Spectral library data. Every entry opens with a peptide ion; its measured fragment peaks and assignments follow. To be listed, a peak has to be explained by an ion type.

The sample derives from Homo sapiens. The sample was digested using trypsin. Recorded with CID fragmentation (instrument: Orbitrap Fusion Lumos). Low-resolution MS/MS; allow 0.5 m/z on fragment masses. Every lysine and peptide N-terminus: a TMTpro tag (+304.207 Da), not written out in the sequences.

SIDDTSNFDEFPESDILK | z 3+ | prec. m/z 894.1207
451.1;37 <y1>
452.1;11 <y1 M+1>
553.4;44 <y7++>
564.2;77 <y2>
565.3;18 <y2 M+1>
627.0;23 <y8++>
677.4;11 <y3>
714.8;23 <b10++>
788.1;14 <b11++>
792.5;12 <y4>
836.2;10 <b5>
879.4;12 <y5 or y12++>
1002.5;18 <b15++>
1059.3;100 <b16++>
1105.5;32 <y7>
1116.0;52 <b17++>
1184.4;8 <b8>
1428.6;17 <b10>
1429.5;18 <b10 M+1>
1575.7;43 <b11>
1576.8;51 <b11 M+1>
Reliability: confident

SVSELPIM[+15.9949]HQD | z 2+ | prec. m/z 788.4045
392.1;2 <b1>
399.0;6 <y3>
491.2;2 <b2>
546.1;4 <y4>
657.8;9 <b9++>
707.4;13 <b4>
721.8;33 <b10++>
756.3;100 <y6>
757.2;3 <y6 M+1>
779.6;13 <prec-H2O++>
820.3;27 <b5>
869.3;4 <y7>
1030.6;11 <b7>
1177.5;13 <b8>
1314.6;2 <b9>
Reliability: confident